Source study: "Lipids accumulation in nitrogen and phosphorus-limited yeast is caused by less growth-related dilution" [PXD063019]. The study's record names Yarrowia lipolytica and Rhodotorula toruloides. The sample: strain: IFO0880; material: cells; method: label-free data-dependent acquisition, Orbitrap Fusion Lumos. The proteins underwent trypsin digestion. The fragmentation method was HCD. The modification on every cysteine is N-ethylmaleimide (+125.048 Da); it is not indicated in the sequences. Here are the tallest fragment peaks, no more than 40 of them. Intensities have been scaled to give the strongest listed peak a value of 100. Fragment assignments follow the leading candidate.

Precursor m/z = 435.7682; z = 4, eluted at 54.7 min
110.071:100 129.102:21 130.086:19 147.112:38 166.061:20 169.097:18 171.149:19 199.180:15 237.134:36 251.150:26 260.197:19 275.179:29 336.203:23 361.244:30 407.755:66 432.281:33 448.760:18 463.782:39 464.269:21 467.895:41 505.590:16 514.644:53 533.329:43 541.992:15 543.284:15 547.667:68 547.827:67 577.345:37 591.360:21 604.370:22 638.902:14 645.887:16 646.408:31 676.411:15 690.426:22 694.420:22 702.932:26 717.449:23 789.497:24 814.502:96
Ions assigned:
- y1 +K, 147.11
- y2 +L, 260.20
- y3 +T, 361.24
- y4 +A, 432.28
- y5 +T, 533.33
- y6 +I, 646.41
- y7 +A, 717.45
- y8 +P, 814.50
- y8(2+), 407.76
- y12(2+), 638.90
- y13(2+) +Q, 702.93
- y14(3+) +H, 514.64
- y15(3+) +V, 547.67
- b3 +VVH, 336.20
- b5 +QL, 577.35
- b6 +V, 676.41
- b7 +L, 789.50
- b8(2+) +H, 463.78
- b10(2+) +PA, 547.83
- b11(2+) +I, 604.37
- y1-H2O, 129.10
- y1-NH3, 130.09
- y13-NH3(2+), 694.42
- b12-H2O(2+), 645.89
- a2, 171.15
- internal PA, 169.10
- internal VH, 237.13
- internal LH, 251.15
- imm. H, 110.07
Proposed peptides:
#1 VVHQLVLHPAITATLK - 99%
Calculated mass: 1739.0458 Da
Intensity explained: 82%
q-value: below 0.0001
Order not shown by the fragments: none